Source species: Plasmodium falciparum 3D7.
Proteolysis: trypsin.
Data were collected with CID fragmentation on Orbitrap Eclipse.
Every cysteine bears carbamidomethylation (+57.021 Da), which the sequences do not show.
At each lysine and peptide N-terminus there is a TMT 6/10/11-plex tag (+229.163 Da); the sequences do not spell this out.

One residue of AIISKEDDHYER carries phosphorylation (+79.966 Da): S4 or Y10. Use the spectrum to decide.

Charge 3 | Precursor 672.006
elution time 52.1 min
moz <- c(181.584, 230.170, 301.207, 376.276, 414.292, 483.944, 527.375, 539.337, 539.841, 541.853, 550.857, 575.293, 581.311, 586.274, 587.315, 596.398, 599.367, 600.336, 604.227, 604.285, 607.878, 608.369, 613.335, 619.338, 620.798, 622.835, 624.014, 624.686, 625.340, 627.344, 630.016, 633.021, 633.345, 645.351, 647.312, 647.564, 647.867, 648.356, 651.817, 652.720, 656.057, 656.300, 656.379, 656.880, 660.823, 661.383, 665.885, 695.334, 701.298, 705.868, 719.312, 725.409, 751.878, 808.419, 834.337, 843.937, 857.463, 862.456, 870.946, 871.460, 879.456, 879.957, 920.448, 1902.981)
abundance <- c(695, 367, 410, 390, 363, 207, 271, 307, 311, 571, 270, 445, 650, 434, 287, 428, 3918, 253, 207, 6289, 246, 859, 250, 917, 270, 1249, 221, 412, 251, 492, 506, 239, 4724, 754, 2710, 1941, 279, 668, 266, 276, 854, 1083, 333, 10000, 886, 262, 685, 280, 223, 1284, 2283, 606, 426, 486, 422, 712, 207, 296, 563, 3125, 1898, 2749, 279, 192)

Compatible with y4 at 604.285, b8^2 at 705.868 and y5 at 719.312: S4. Not compatible: Y10. The modification lies on S4, hence AIIS(ph)KEDDHYER.

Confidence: 99%
Matched peaks: 604.285: y4 | 719.312: y5 | 834.337: y6 | 660.823: y8^2 | 301.207: b1 | 414.292: b2 | 527.375: b3 | 648.356: b7^2 | 705.868: b8^2 | 920.448: b11^2 | 586.274: y4-H2O | 701.298: y5-H2O | 651.817: y8-H2O^2 | 695.334: y9-H3PO4^2 | 751.878: y10-H3PO4^2 | 808.419: y11-H3PO4^2 | 596.398: b4-H3PO4 | 541.853: b6-H3PO4^2 | 599.367: b7-H3PO4^2 | 656.880: b8-H3PO4^2 | 725.409: b9-H3PO4^2 | 871.460: b11-H3PO4^2 | 230.170: whole tag